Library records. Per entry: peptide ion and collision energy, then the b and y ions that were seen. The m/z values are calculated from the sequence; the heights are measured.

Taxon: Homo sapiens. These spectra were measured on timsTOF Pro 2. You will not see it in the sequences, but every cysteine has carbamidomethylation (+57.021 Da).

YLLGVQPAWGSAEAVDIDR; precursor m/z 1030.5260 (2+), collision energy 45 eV
<peaks>
290.146 = 46 "y2"
390.239 = 45 "b3"
403.230 = 77 "y3"
447.260 = 85 "b4"
518.257 = 62 "y4"
546.329 = 45 "b5"
617.325 = 60 "y5"
674.387 = 100 "b6"
688.362 = 48 "y6"
817.405 = 39 "y7"
842.477 = 16 "b8"
888.442 = 45 "y8"
975.474 = 62 "y9"
1028.556 = 31 "b9"
1032.496 = 89 "y10"
1085.578 = 63 "b10"
1218.575 = 31 "y11"
1243.647 = 47 "b12"
1372.690 = 38 "b13"
1386.665 = 55 "y13"
1514.723 = 38 "y14"
</peaks>

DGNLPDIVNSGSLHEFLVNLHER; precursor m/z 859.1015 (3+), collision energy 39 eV
<peaks>
287.099 = 42 "b3"
304.162 = 3 "y2"
400.183 = 48 "b4"
441.220 = 31 "y3"
497.235 = 51 "b5"
578.809 = 35 "y9²⁺"
668.347 = 23 "y5"
725.346 = 40 "b7"
824.415 = 31 "b8"
876.445 = 50 "y15²⁺"
982.521 = 31 "y17²⁺"
1040.035 = 50 "y18²⁺"
1088.561 = 100 "y19²⁺"
1145.103 = 44 "y20²⁺"
</peaks>

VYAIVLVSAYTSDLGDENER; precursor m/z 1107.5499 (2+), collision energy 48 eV
<peaks>
334.176 = 100 "b3"
418.204 = 41 "y3"
447.260 = 53 "b4"
546.329 = 55 "b5"
547.247 = 36 "y4"
659.413 = 64 "b6"
719.295 = 29 "y6"
758.481 = 41 "b7"
845.513 = 45 "b8"
947.406 = 63 "y8"
1034.438 = 41 "y9"
1079.614 = 20 "b10"
1135.486 = 47 "y10"
1180.661 = 34 "b11"
1298.550 = 57 "y11"
1369.587 = 34 "y12"
1382.720 = 56 "b13"
1456.619 = 6 "y13"
1555.687 = 34 "y14"
1668.771 = 27 "y15"
</peaks>

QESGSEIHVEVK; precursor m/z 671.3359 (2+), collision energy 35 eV
<peaks>
474.292 = 61 "y4"
611.351 = 81 "y5"
724.435 = 100 "y6"
853.478 = 47 "y7"
997.531 = 53 "y9"
1084.563 = 30 "y10"
</peaks>

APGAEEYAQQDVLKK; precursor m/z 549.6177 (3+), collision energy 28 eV
<peaks>
226.119 = 34 "b3"
426.198 = 20 "b5"
429.756 = 36 "y7²⁺"
465.274 = 32 "y8²⁺"
487.360 = 25 "y4"
555.241 = 13 "b6"
602.387 = 17 "y5"
675.849 = 28 "y11²⁺"
711.367 = 31 "y12²⁺"
718.304 = 36 "b7"
730.446 = 24 "y6"
739.878 = 100 "y13²⁺"
788.404 = 25 "y14²⁺"
789.341 = 46 "b8"
858.504 = 16 "y7"
929.541 = 30 "y8"
1045.458 = 19 "b10"
1092.605 = 9 "y9"
1160.485 = 23 "b11"
1221.647 = 41 "y10"
1259.554 = 28 "b12"
</peaks>

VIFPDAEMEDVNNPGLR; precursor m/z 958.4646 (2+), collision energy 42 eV
<peaks>
442.277 = 91 "y4"
556.320 = 79 "y5"
643.345 = 12 "b6"
670.363 = 58 "y6"
772.388 = 100 "b7"
884.458 = 73 "y8"
1144.542 = 87 "y10"
1246.566 = 31 "b11"
1273.584 = 64 "y11"
1459.648 = 38 "y13"
</peaks>

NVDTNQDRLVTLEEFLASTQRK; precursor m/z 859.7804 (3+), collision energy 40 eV
<peaks>
472.215 = 100 "b8²⁺"
528.757 = 93 "b9²⁺"
532.320 = 51 "y4"
619.352 = 27 "y5"
672.295 = 34 "b6"
690.389 = 62 "y6"
803.473 = 42 "y7"
814.400 = 71 "b14²⁺"
817.959 = 4 "y14²⁺"
943.423 = 66 "b8"
944.476 = 45 "b16²⁺"
950.542 = 20 "y8"
1017.553 = 27 "y17²⁺"
1056.507 = 39 "b9"
1079.584 = 25 "y9"
1125.098 = 62 "y19²⁺"
1155.575 = 30 "b10"
1182.611 = 57 "y20²⁺"
1208.627 = 14 "y10"
1256.623 = 15 "b11"
</peaks>

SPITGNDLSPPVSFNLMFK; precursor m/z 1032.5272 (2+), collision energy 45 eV
<peaks>
294.181 = 61 "y2"
399.224 = 42 "b4"
425.222 = 51 "y3"
456.245 = 41 "b5"
570.288 = 34 "b6"
685.315 = 55 "b7"
798.399 = 60 "b8"
885.431 = 29 "b9"
886.449 = 100 "y7"
982.484 = 63 "b10"
1082.570 = 27 "y9"
1178.605 = 21 "b12"
1179.623 = 56 "y10"
1266.655 = 8 "y11"
1608.809 = 21 "y14"
</peaks>